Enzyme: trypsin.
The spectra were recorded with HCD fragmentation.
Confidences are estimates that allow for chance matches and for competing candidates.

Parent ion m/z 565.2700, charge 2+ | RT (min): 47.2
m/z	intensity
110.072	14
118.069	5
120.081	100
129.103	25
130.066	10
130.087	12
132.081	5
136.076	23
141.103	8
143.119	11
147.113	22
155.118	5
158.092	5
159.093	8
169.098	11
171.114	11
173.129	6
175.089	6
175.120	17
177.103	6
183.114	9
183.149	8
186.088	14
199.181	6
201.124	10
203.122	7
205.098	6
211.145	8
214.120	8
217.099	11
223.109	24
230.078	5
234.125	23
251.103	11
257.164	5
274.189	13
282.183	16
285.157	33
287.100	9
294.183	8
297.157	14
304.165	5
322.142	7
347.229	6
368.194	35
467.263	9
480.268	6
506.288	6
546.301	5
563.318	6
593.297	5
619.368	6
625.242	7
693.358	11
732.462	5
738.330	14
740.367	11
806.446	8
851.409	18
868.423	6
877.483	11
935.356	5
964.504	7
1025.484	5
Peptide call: NFQFMDSIK
ID confidence: 0.99
Other contenders: none in contention
Modifications: none; Molecular formula: C51H76N12O15S; Calculated mass: 1128.5274 Da; Precursor error: -1.7 ppm; Matched intensity: 32%; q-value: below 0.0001; Measured neutral mass: 1128.525 Da
Identified fragments: 120.081 (immonium F) | 129.103 (y1-H2O) | 234.125 (a2) | 147.113 (y1) | 851.409 (y7-NH3) | 297.157 (y5 2+) | 130.087 (y1-NH3) | 740.367 (y6) | 868.423 (y7) | 347.229 (y3) | 593.297 (y5)